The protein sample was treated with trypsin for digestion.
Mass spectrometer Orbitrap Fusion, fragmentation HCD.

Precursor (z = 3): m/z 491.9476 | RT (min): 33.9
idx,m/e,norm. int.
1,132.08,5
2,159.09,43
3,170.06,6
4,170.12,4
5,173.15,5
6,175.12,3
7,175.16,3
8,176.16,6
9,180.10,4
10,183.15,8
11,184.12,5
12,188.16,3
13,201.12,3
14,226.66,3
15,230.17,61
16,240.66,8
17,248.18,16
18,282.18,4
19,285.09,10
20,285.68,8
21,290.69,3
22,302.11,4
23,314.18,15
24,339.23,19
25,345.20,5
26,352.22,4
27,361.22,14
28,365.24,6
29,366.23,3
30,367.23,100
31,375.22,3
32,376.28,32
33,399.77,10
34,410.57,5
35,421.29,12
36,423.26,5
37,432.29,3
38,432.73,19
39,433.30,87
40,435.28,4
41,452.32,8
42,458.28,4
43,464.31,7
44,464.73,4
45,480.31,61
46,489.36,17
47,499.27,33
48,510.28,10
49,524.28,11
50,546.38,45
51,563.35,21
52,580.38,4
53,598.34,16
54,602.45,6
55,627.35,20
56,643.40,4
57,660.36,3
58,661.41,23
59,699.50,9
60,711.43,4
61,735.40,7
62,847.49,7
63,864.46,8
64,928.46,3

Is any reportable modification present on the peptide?
Yes, it bears a TMT 6/10/11-plex tag on the N-terminus, oxidation on M3 and a TMT 6/10/11-plex tag on K8.

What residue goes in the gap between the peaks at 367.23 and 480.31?
Delta = 113.08; match: leucine or isoleucine (L/I) (residue mass 113.08).

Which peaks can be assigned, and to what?
376.28 (y1), 433.30 (y2), 546.38 (y3), 661.41 (y4), 847.49 (y5), 367.23 (b1), 184.12 (b1 2+), 480.31 (b2), 240.66 (b2 2+), 627.35 (b3), 314.18 (b3 2+), 928.46 (b5), 464.73 (b5 2+), 643.40 (y4-H2O), 563.35 (b3-CH4SO), 864.46 (b5-CH4SO), 339.23 (a1), 452.32 (a2), 302.11 (internal WD), 159.09 (imm W), 230.17 (whole tag)

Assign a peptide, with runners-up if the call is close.
1) (tmt)-HLM(ox)WDLGK(tmt) [99%]

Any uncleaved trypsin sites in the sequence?
There are none.

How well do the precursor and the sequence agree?
The theoretical value, m/z 491.9478, yields a relative error of -0.4 ppm.